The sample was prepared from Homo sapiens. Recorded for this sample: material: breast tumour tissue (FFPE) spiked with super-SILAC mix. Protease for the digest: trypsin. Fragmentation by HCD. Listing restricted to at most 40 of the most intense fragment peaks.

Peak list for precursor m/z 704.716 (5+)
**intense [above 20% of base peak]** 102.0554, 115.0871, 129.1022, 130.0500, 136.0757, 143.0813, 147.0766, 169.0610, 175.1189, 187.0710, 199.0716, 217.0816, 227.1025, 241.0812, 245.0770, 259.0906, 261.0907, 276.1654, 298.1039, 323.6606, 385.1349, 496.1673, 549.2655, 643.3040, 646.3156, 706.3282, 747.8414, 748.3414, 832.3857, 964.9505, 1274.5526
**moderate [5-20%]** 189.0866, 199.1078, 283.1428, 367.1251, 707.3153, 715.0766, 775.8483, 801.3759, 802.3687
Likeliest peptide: EGESEMEGGSEREGKPEIEGKPESEGEPGSETR
Chance of being right: 90%
Mods: none
Formula: C140H223N41O63S
Calculated monoisotopic mass: 3518.5227 Da
Bond coverage: 8 of 32
Source protein: Transcription elongation factor A protein-like 4 (TCEAL4, Q96EI5)
Species: Homo sapiens
Neutral mass: 3518.544 Da
Labelled peaks: y6 at 646.32; a1 at 102.06; y6^2 at 323.66; internal ES at 217.08; internal ES-18 at 199.07; b2-18 at 169.06; y5 at 549.27; y12 at 1274.55; b3-18 at 298.10; y1 at 175.12; internal PE at 227.10; y8 at 832.39; b4-18 at 385.13; y2 at 276.17; internal EM at 261.09; y18^3 at 643.30; b2 at 187.07; internal PE-28 at 199.11; internal ES-28 at 189.09